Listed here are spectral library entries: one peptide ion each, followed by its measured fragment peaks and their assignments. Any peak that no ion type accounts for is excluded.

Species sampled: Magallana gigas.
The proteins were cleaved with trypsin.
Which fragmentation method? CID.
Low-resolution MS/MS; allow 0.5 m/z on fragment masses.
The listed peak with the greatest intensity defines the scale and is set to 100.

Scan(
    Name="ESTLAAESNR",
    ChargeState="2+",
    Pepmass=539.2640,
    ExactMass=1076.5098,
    mz_values=np.array([175.26, 376.25, 377.27, 413.18, 414.04, 502.21, 505.35, 506.31, 530.17, 573.28, 576.37, 577.43, 647.45, 648.45, 702.40, 760.39, 861.50]),
    intensity_values=np.array([6, 47, 9, 17, 5, 12, 60, 17, 100, 5, 77, 20, 50, 18, 5, 6, 7]),
    annotation=["y1", "y3", "y3 iso1", "b4-H2O", "b4-H2O iso1", "b5", "y4", "y4 iso1", "prec-H2O++", "b6", "y5", "y5 iso1", "y6", "y6 iso1", "b7", "y7", "y8"]
)
Posterior probability: 0.99

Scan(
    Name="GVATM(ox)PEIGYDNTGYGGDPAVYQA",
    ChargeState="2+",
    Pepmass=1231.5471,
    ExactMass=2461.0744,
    mz_values=np.array([381.21, 476.17, 648.29, 815.54, 820.43, 877.36, 1035.52, 1097.48, 1150.38, 1198.39, 1264.30, 1365.49, 1422.51, 1427.42, 1585.54, 1586.40, 1642.59, 1647.61, 1648.81, 1760.48, 1796.73, 1797.54, 1814.54, 1815.60, 1982.71, 1986.74]),
    intensity_values=np.array([20, 8, 42, 46, 9, 49, 31, 37, 12, 17, 13, 23, 20, 21, 92, 17, 17, 60, 16, 18, 24, 10, 100, 18, 25, 43]),
    annotation=["y3", "b5", "y6", "b8", "y8", "y9", "b10", "y11", "b11", "y12", "b12", "b13", "b14", "y14", "b15", "b15 iso1", "b16", "y16", "y16 iso1", "y17", "b18-H2O", "b18-H2O iso1", "b18", "b18 iso1", "b20", "y19"]
)
Posterior probability: 0.99

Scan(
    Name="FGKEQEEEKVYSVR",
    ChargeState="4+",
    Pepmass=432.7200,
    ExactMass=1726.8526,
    mz_values=np.array([361.35, 423.28, 441.02, 496.51, 505.38, 508.90, 522.04, 524.46, 525.45, 527.87, 553.35, 570.07, 603.17, 623.48, 698.55]),
    intensity_values=np.array([8, 24, 3, 11, 5, 11, 25, 12, 2, 100, 4, 8, 5, 3, 4]),
    annotation=["y3", "y10+++", "y7++", "y8-H2O++", "y8++", "y12+++", "y13-H2O+++ or y13-NH3+++", "y4", "y4 iso1", "y13+++", "b9++", "y9++", "b10++", "y5", "y11++"]
)
Posterior probability: 0.99